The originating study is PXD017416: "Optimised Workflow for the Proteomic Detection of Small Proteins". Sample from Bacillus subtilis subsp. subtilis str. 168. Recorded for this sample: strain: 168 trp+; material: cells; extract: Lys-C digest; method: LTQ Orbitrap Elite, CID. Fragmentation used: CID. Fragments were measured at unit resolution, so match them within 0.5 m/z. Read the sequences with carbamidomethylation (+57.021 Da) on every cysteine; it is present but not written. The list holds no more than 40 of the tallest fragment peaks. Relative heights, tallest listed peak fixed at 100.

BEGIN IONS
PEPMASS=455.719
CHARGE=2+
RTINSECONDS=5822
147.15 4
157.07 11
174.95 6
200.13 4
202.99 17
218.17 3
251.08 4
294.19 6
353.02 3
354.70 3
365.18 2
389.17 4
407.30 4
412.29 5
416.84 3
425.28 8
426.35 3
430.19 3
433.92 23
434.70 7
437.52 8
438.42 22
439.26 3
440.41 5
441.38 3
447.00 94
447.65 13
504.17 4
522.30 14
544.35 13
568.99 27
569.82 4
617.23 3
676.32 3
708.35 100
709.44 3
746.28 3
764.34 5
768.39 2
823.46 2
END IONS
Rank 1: SDWDIFK
Match probability: 99%
Modifications: none; Formula: C43H59N9O13; Theoretical neutral mass: 909.4232 Da; Explained intensity: 63%; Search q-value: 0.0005; Protein: Nitrate reductase alpha chain (narG, P42175); Organism: Bacillus subtilis; Measured neutral mass: 909.423 Da
Annotated peaks: 147.15 -> y1 | 202.99 -> b2 | 294.19 -> y2 | 354.70 -> y5^2+ | 389.17 -> b3 | 407.30 -> y3 | 412.29 -> y6^2+ | 447.00 -> parent-H2O^2+ | 447.65 -> parent-NH3^2+ | 504.17 -> b4 | 522.30 -> y4 | 617.23 -> b5 | 708.35 -> y5 | 709.44 -> y5 iso1 | 746.28 -> b6-H2O | 764.34 -> b6 | 823.46 -> y6